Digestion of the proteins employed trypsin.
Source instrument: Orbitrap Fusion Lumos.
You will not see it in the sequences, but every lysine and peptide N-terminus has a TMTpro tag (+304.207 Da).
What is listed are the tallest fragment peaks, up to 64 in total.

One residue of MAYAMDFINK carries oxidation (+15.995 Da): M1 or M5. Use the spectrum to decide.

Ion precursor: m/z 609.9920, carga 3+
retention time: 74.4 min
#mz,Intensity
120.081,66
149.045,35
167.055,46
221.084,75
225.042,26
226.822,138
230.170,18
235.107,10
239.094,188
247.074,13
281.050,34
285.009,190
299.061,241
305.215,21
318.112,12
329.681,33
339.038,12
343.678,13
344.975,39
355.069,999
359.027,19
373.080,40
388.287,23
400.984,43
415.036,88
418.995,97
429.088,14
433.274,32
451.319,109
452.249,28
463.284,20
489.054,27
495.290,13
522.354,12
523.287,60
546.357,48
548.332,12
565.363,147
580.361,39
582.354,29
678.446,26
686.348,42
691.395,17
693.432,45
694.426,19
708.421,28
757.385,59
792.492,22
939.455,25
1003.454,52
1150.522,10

The modification is assigned to M1: M(+15.99)AYAMDFINK. Localization to M1 is in line with b2 at 523.287, b3 at 686.348 and b4 at 757.385; localization to M5 is not.

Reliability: confident
Peak assignments:
m/z 120.081: Imm-F
m/z 305.215: tag ion
m/z 451.319: y1
m/z 452.249: b1
m/z 495.290: a2
m/z 523.287: b2
m/z 548.332: y2-NH3
m/z 565.363: y2
m/z 678.446: y3
m/z 686.348: b3
m/z 757.385: b4
m/z 939.455: b6-CH4SO
m/z 1003.454: b6
m/z 1150.522: b7